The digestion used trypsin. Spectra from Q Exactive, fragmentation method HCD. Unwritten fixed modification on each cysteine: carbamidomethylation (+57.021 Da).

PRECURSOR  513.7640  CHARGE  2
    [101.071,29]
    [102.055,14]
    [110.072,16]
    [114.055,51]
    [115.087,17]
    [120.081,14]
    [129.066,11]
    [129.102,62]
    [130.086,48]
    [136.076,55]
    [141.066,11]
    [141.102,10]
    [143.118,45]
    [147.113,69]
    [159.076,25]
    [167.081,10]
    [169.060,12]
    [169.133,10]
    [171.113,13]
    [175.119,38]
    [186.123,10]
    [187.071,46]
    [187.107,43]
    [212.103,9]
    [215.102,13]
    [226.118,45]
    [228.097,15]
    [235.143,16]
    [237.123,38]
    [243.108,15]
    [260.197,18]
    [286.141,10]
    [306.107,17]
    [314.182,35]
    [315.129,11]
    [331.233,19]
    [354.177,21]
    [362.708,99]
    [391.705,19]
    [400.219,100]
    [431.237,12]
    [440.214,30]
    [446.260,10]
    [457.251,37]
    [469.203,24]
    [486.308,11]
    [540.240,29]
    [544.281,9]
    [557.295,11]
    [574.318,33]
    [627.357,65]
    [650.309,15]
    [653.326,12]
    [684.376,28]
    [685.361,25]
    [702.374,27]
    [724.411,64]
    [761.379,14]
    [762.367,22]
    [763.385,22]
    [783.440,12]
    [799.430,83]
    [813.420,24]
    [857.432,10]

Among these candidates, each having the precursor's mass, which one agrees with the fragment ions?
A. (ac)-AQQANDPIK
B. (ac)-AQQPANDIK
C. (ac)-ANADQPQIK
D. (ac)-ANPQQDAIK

(D)
Matches among the b and y ions: 3 for A, 3 for B, 6 for C and 10 for D.

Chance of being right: 99%
Labelled peaks:
ion	m/z
Imm-Q	101.07
b1	114.06
y1-H2O	129.10
y1-NH3	130.09
y1	147.11
b2	228.10
y2	260.20
int(QDA)	315.13
y3	331.23
int(PQQ)	354.18
y7-NH3^2+	391.71
y7^2+	400.22
y4	446.26
int(PQQD)	469.20
int(PQQDA)	540.24
y5-NH3	557.30
y5	574.32
int(PQQDAI)	653.33
y6	702.37
y7	799.43